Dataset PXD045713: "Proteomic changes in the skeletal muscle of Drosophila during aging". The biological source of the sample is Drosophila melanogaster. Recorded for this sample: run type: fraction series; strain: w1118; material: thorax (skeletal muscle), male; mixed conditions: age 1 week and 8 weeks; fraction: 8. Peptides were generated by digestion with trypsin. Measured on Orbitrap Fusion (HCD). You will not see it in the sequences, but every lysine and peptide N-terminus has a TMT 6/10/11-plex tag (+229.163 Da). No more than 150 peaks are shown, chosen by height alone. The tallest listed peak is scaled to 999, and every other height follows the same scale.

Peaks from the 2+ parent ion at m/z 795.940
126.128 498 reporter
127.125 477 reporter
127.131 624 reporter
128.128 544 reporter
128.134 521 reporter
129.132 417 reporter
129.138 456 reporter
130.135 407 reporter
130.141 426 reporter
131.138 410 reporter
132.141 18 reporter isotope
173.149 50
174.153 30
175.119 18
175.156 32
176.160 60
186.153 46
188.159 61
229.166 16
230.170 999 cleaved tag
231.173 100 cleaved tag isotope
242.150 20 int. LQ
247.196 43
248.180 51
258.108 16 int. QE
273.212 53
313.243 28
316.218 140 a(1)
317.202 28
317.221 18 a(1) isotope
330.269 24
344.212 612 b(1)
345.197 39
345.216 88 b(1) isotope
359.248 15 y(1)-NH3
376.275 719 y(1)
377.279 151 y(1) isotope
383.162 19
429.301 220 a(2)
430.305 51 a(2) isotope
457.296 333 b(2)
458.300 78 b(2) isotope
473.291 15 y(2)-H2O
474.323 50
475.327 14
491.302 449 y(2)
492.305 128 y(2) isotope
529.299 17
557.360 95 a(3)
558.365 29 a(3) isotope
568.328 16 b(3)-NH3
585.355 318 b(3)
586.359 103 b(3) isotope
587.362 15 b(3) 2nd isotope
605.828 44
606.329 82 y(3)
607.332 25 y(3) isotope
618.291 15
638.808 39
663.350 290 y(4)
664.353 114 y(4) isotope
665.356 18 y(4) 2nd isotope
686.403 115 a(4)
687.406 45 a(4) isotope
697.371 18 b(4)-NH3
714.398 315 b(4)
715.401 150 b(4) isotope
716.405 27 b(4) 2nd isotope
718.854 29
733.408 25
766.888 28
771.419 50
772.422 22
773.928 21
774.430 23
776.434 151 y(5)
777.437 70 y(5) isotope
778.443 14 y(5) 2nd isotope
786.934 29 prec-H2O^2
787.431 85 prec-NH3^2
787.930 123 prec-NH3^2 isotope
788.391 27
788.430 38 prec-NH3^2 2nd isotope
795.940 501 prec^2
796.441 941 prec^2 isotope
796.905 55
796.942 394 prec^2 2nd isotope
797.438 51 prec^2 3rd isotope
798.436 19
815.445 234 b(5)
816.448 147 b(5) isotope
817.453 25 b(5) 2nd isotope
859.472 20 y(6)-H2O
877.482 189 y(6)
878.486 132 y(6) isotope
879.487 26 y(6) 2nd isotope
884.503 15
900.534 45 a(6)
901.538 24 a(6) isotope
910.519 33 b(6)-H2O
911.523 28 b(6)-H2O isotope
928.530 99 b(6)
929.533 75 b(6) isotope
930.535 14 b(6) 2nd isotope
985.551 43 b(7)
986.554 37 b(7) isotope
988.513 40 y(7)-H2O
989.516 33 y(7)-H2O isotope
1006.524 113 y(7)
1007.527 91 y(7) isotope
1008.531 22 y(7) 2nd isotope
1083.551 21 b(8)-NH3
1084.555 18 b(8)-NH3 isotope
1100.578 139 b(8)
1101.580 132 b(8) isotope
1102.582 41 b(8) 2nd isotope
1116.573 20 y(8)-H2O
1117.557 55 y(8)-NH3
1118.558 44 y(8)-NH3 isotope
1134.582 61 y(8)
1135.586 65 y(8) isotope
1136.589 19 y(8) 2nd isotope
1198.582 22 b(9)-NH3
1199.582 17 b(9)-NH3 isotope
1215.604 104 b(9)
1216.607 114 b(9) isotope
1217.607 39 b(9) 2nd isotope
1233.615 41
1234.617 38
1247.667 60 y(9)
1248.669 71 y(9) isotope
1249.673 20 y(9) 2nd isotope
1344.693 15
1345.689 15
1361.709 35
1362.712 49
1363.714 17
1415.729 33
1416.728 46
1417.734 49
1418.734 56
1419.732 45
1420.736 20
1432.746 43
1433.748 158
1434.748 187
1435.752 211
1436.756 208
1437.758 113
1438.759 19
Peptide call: NLQETLGDDK (99%)
Modifications: only the fixed ones | Formula: C62[13C]8H117N15[15N]2O24 | Calculated monoisotopic mass: 1589.8666 Da | Explained intensity: 86% | Backbone bonds with an ion: 9 of 9 | Measured neutral mass: 1589.865 Da | Order not shown by the fragments: none